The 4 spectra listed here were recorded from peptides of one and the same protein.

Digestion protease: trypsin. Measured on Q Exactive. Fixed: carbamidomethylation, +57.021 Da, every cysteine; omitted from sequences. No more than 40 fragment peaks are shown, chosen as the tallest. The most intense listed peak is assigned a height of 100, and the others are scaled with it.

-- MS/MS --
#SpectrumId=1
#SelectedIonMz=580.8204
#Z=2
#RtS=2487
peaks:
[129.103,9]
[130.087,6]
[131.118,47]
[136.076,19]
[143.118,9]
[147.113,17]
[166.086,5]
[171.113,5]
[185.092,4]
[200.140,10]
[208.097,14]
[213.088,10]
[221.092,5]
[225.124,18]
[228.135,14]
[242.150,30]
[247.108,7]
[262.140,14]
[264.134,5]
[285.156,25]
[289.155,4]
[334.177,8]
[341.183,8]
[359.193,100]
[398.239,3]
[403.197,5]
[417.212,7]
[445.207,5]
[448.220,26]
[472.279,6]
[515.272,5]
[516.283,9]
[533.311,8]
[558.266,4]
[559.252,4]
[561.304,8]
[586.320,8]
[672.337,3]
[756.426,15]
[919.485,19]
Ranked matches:
1. IQYGINIPDK	0.99
Peaks accounted for:
129.103	y1-H2O
130.087	y1-NH3
136.076	imm. Y
143.118	internal GI-CO
147.113	y1
171.113	internal GI
185.092	internal PD-CO
200.140	internal IN-CO
213.088	internal PD
221.092	internal YG
225.124	b2-NH3
228.135	internal IN
242.150	b2
262.140	y2
285.156	internal GIN
334.177	internal YGI
341.183	y3-H2O
359.193	y3
398.239	internal GINI
445.207	b4-NH3
448.220	internal YGIN
472.279	y4
515.272	y9-H2O++
586.320	y5
672.337	b6-NH3
756.426	y7
919.485	y8

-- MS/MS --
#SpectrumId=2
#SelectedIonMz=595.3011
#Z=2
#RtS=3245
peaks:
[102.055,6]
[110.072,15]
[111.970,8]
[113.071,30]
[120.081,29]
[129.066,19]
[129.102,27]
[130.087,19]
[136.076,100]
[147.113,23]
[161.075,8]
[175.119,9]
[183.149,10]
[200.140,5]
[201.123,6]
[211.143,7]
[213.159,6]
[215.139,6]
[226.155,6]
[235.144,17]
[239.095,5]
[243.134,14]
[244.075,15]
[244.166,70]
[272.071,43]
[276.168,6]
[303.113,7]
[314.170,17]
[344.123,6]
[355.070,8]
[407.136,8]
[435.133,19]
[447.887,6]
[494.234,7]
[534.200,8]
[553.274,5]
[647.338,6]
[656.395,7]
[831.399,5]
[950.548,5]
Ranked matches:
1. [Gln->pyro-Glu]-QCYVIEAVPK	0.99
Peaks accounted for:
102.055	imm. E
129.102	y1-H2O
130.087	y1-NH3
136.076	imm. Y
147.113	y1
213.159	internal VI
215.139	internal IE-CO
226.155	y2-H2O
243.134	internal IE
244.075	a2
244.166	y2
272.071	b2
314.170	internal IEA
407.136	a3
435.133	b3
534.200	b4
656.395	y6

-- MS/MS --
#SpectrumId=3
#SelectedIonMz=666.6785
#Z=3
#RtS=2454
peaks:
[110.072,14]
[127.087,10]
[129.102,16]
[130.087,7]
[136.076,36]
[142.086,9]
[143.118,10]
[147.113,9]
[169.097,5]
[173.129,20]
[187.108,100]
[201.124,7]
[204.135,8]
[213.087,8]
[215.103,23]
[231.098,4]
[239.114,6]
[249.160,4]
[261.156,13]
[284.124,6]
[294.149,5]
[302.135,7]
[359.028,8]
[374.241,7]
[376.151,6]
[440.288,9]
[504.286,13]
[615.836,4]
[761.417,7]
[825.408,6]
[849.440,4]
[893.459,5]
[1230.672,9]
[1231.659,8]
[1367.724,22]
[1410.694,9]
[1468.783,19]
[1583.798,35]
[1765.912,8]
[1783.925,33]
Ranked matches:
1. DVSLDTHTVLREEELGGK	0.99
Peaks accounted for:
110.072	imm. H
129.102	y1-H2O
130.087	y1-NH3
147.113	y1
173.129	internal SL-CO
187.108	a2
201.124	internal SL
204.135	y2
215.103	b2
239.114	internal TH
261.156	y3
284.124	b3-H2O
302.135	b3
374.241	y4
615.836	y11++
1230.672	y11
1367.724	y12
1468.783	y13
1583.798	y14
1765.912	y16-H2O
1783.925	y16

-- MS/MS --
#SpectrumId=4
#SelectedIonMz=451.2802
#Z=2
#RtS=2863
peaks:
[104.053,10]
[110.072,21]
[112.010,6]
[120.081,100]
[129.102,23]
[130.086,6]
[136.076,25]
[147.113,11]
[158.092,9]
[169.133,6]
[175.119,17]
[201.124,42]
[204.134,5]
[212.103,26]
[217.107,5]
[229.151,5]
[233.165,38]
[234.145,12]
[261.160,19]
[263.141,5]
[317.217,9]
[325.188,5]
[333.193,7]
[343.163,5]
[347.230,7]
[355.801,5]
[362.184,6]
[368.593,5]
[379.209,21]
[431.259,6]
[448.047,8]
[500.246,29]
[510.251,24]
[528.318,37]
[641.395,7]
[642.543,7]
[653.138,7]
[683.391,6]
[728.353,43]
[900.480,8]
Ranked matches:
1. IFLPNLGK	0.99
Peaks accounted for:
120.081	imm. F
129.102	y1-H2O
130.086	y1-NH3
147.113	y1
204.134	y2
233.165	a2
261.160	b2
317.217	y3
325.188	internal LPN
431.259	y4
528.318	y5
641.395	y6
Another precursor seems to contribute: VREDLDLMGFR/3 at m/z 450.90, with y1 175.119, y3 379.209, b4 500.246, y4 510.251, b6 728.353

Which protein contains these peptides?
Uncharacterized protein TP-0789 domain-containing protein (TPE_2750, S5ZRA6, Treponema pedis).

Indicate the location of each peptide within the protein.
IFLPNLGK (109-116), DVSLDTHTVLREEELGGK (146-163), QCYVIEAVPK (164-173), IQYGINIPDK (244-253).

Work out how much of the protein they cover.
46 of 264 amino acid residues (17%).